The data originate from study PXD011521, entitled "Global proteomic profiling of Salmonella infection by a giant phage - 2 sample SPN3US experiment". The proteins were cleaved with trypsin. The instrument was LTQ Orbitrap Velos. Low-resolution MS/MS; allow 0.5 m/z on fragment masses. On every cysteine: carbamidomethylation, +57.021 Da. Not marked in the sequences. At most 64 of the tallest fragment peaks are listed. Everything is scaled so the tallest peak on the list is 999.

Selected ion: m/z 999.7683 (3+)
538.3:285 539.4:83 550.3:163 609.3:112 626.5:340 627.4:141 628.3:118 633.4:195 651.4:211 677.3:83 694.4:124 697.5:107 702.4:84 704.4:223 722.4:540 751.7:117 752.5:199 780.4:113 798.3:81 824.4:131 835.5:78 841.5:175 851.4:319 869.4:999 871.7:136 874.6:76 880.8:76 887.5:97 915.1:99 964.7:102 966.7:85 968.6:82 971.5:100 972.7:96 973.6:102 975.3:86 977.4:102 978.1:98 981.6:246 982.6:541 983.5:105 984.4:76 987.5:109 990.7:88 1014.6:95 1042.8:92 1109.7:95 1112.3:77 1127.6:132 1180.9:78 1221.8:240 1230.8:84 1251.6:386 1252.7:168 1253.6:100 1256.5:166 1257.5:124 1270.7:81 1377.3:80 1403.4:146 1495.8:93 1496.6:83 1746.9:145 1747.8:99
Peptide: TSGCSGMAYVLEFVDEPTAEDTVFEDK (90%)
Modifications: only the fixed ones; Formula: C129H193N29O49S2; Explained intensity: 40%; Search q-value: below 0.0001; Measured neutral mass: 2996.283 Da; Order taken from the database: T1-G6, M7-A8, Y9-V10, D15-E16, P17-A19, E20-T22, F24-K27
Peak labels: 538.3 y4; 539.4 y4+i; 550.3 b6; 626.5 y11^2; 702.4 b13^2; 752.5 b8; 798.3 y14^2; 835.5 y7-H2O; 871.7 y15^2; 982.6 y8; 983.5 y8+i; 1014.6 b10; 1127.6 b11; 1180.9 b22^2; 1221.8 b23-H2O^2; 1230.8 b23^2; 1251.6 y11; 1252.7 y11+i; 1256.5 b12; 1257.5 b12+i; 1495.8 y13; 1496.6 y13+i; 1746.9 b16; 1747.8 b16+i